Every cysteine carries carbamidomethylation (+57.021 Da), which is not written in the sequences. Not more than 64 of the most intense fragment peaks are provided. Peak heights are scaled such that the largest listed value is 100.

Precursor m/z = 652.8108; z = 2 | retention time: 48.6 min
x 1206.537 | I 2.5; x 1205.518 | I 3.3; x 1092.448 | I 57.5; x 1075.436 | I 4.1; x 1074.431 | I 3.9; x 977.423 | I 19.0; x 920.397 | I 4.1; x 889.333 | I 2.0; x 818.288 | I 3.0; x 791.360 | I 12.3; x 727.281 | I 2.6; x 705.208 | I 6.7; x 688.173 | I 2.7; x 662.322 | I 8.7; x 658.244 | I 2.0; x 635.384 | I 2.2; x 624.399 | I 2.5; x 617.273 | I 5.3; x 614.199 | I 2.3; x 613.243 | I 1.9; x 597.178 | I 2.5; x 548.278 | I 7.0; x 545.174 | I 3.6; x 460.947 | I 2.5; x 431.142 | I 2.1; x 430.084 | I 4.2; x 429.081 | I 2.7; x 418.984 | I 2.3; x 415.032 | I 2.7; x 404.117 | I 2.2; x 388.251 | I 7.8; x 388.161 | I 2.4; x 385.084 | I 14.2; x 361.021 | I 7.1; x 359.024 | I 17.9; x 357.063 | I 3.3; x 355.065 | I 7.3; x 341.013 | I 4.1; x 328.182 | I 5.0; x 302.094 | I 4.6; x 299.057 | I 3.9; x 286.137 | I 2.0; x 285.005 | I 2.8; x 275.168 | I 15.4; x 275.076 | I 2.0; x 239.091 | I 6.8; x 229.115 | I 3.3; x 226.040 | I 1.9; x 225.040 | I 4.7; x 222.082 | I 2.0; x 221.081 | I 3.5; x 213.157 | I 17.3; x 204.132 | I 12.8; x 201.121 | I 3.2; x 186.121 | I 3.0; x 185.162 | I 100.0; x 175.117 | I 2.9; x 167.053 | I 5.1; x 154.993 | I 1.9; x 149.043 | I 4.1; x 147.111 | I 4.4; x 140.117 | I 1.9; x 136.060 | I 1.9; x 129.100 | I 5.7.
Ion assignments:
147.111,y1 +K
204.132,y2 +G
275.168,y3 +A
388.251,y4 +I
548.278,y5 +C
662.322,y6 +N
791.360,y7 +E
920.397,y8 +E
977.423,y9 +G
1092.448,y10 +D
213.157,b2 +VI
328.182,b3 +D
129.100,y1-H2O
186.121,y2-H2O
1074.431,y10-H2O
185.162,a2
201.121,int. ID-CO
229.115,int. ID
275.076,int. NC
286.137,int. IDG
302.094,int. DGE
388.161,int. NCI
404.117,int. ENC
1075.436,y10-H2O M+1
Hits:
1. VIDGEENCIAGK 99%
Mods: only the fixed ones
Error: -0.6 ppm
Explained intensity: 66%
Backbone bonds with an ion: 10 of 11
Neutral mass: 1303.607 Da
Residues whose order the peaks leave open: V1-I2

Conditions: Sample conditions: organism: Nicotiana benthamiana. The proteins were cleaved with trypsin. Note that the data were acquired on Orbitrap Exploris 480 with HCD fragmentation.